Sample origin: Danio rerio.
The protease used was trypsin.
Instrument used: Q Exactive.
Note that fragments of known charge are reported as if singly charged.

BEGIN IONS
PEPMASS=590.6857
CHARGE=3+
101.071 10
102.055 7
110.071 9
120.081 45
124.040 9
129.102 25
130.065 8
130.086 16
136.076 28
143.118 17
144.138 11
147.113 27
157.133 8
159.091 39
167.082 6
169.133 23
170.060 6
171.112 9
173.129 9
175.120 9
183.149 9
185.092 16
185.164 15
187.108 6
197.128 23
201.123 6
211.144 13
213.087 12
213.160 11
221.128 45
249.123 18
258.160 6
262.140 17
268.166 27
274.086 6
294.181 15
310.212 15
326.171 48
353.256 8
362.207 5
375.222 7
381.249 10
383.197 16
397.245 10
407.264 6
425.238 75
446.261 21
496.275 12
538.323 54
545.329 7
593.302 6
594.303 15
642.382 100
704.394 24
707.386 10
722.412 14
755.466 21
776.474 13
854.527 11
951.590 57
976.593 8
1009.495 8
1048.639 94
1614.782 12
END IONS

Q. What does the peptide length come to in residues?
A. 17 amino acid residues.

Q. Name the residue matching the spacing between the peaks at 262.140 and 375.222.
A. The residue matching the gap of 113.082 is leucine or isoleucine (L/I), residue mass 113.084.

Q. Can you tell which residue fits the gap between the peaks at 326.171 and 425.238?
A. With a residue mass of 99.068, valine (V) matches the gap of 99.067.

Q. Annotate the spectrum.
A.
m/z 147.113: y1 +K
m/z 262.140: y2 +D
m/z 375.222: y3 +I
m/z 446.261: y4 +A
m/z 545.329: y5 +V
m/z 642.382: y6 +P
m/z 755.466: y7 +L
m/z 854.527: y8 +V
m/z 951.590: y9 +P
m/z 1048.639: y10 +P
m/z 213.087: b2 +DP
m/z 326.171: b3 +I
m/z 425.238: b4 +V
m/z 538.323: b5 +I
m/z 722.412: b7 +PS
m/z 129.102: y1-H2O
m/z 130.086: y1-NH3
m/z 704.394: b7-H2O
m/z 185.092: a2
m/z 397.245: a4
m/z 143.118: int VA-CO
m/z 169.133: int PV-CO
m/z 171.112: int VA
m/z 183.149: int PI-CO
m/z 185.164: int IV-CO
m/z 197.128: int PV
m/z 211.144: int PI
m/z 213.160: int IV
m/z 268.166: int PVA
m/z 294.181: int PPV
m/z 310.212: int PIV
m/z 381.249: int LPVA
m/z 407.264: int PPVL
m/z 496.275: int PVAID

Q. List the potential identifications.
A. DPIVIPSPPVLPVAIDK
P(correct): 0.99

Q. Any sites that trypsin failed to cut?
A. The peptide contains none.

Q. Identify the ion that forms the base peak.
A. The signal at m/z 642.382 corresponds to y6, namely the last 6 residues (PVAIDK), charge 1+.

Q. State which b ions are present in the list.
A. b2, b3, b4, b5 and b7.